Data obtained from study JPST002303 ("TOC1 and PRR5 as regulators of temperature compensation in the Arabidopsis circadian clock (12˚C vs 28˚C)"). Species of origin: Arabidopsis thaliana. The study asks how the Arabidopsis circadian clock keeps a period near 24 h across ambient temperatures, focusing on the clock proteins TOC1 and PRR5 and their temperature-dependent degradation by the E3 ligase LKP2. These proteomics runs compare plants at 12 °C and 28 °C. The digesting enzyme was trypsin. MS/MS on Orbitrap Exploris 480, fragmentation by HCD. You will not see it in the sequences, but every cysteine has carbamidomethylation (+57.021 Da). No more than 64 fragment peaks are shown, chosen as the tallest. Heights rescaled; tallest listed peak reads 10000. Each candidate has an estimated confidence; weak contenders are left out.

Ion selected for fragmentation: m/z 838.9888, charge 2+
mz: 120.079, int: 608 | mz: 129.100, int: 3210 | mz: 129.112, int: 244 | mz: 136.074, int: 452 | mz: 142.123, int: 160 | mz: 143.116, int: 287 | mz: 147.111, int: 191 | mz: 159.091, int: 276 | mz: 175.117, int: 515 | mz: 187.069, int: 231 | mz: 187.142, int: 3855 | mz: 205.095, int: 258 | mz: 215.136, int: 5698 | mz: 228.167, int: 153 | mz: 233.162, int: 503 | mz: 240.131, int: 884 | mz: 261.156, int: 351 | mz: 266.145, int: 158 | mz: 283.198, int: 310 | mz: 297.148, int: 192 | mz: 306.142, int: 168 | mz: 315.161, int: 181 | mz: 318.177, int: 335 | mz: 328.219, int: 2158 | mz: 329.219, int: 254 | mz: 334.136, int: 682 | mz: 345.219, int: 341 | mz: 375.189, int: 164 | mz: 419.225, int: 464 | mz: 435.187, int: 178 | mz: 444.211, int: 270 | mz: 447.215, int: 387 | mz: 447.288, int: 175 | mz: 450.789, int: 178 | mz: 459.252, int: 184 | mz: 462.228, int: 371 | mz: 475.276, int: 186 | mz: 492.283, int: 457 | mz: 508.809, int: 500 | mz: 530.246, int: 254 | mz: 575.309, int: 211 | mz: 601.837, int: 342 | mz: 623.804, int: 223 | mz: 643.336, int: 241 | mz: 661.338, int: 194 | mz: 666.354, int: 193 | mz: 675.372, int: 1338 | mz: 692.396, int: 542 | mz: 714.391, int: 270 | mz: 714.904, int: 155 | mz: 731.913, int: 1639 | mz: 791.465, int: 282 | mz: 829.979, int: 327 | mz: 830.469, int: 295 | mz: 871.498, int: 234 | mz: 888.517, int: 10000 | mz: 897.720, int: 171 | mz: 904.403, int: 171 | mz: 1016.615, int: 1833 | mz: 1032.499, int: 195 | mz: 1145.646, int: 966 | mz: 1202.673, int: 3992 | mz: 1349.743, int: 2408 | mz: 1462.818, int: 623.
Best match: TLLFGEKPVTVFGIR (99%)
Modified residues: none
Molecular formula: C80H129N19O20
Matched intensity: 81%
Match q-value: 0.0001
Order not shown by the fragments: T1-L2, T10-V11, G13-I14
Annotation:
mz: 120.079, int: 608 [Imm-F] | mz: 129.100, int: 3210 [?] | mz: 129.112, int: 244 [Imm-R] | mz: 136.074, int: 452 [?] | mz: 142.123, int: 160 [?] | mz: 143.116, int: 287 [?] | mz: 147.111, int: 191 [?] | mz: 159.091, int: 276 [?] | mz: 175.117, int: 515 [y1] | mz: 187.069, int: 231 [int GE] | mz: 187.142, int: 3855 [a2] | mz: 205.095, int: 258 [int FG] | mz: 215.136, int: 5698 [b2] | mz: 228.167, int: 153 [?] | mz: 233.162, int: 503 [int LF-28] | mz: 240.131, int: 884 [?] | mz: 261.156, int: 351 [int LF] | mz: 266.145, int: 158 [?] | mz: 283.198, int: 310 [?] | mz: 297.148, int: 192 [int GEK-18] | mz: 306.142, int: 168 [?] | mz: 315.161, int: 181 [int GEK] | mz: 318.177, int: 335 [int LFG] | mz: 328.219, int: 2158 [b3] | mz: 329.219, int: 254 [?] | mz: 334.136, int: 682 [int FGE] | mz: 345.219, int: 341 [y3] | mz: 375.189, int: 164 [?] | mz: 419.225, int: 464 [?] | mz: 435.187, int: 178 [?] | mz: 444.211, int: 270 [?] | mz: 447.215, int: 387 [int LFGE] | mz: 447.288, int: 175 [?] | mz: 450.789, int: 178 [?] | mz: 459.252, int: 184 [?] | mz: 462.228, int: 371 [int FGEK] | mz: 475.276, int: 186 [?] | mz: 492.283, int: 457 [y4] | mz: 508.809, int: 500 [y9(2+)] | mz: 530.246, int: 254 [?] | mz: 575.309, int: 211 [?] | mz: 601.837, int: 342 [y11(2+)] | mz: 623.804, int: 223 [?] | mz: 643.336, int: 241 [b6-18] | mz: 661.338, int: 194 [b6] | mz: 666.354, int: 193 [?] | mz: 675.372, int: 1338 [y12(2+)] | mz: 692.396, int: 542 [y6] | mz: 714.391, int: 270 [?] | mz: 714.904, int: 155 [?] | mz: 731.913, int: 1639 [y13(2+)] | mz: 791.465, int: 282 [y7] | mz: 829.979, int: 327 [precursor-18(2+)] | mz: 830.469, int: 295 [precursor-17(2+)] | mz: 871.498, int: 234 [y8-17] | mz: 888.517, int: 10000 [y8] | mz: 897.720, int: 171 [?] | mz: 904.403, int: 171 [?] | mz: 1016.615, int: 1833 [y9] | mz: 1032.499, int: 195 [?] | mz: 1145.646, int: 966 [y10] | mz: 1202.673, int: 3992 [y11] | mz: 1349.743, int: 2408 [y12] | mz: 1462.818, int: 623 [y13].